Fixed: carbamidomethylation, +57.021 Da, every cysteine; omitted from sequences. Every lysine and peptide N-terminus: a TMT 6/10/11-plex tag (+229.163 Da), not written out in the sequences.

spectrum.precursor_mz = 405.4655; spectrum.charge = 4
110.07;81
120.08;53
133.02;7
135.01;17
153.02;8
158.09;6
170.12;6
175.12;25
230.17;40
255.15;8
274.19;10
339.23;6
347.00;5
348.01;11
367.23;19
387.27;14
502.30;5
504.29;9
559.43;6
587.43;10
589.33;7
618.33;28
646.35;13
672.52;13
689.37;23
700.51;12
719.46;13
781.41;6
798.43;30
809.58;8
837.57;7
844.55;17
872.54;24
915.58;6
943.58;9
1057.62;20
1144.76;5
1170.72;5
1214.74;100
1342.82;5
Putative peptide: HHNAHFGSDLVR (prob. 99%)
Chemical formula: C68[13C]4H108N23[15N]O19
Precursor error: +0.1 ppm
Share of listed intensity explained: 49%
Bond coverage: 10 of 11
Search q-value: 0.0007
Protein: Synaptotagmin-like protein 1 (SYTL1, Q8IYJ3)
Protein positions: 92-103
Protein's organism: Homo sapiens
Precursor neutral mass: 1617.833 Da
Residues whose order the peaks leave open: H5-F6
Matched peaks: [(110.07, "Imm-H"), (120.08, "Imm-F"), (230.17, "cleaved tag"), (618.33, "b3"), (175.12, "y1"), (689.37, "b4"), (367.23, "b1"), (387.27, "y3"), (646.35, "y6"), (274.19, "y2"), (504.29, "b2"), (589.33, "y5"), (158.09, "y1-17"), (339.23, "a1"), (502.30, "y4")]

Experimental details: Sample from Homo sapiens. Sample details: strain: iPSC line with NKX2-1 GFP and SFTPC tdTomato reporters; material: iPSC-derived alveolar epithelial type 2 cells; genotype: doxycycline-inducible KRAS G12D in AAVS1; extract: whole proteome; tmt mix: doxycycline vs vehicle. Proteins were proteolysed with trypsin. Mass spectrometer: Q Exactive HF-X. These are deconvoluted peaks, so an ion of higher charge, the precursor included, can appear at its 1+ m/z.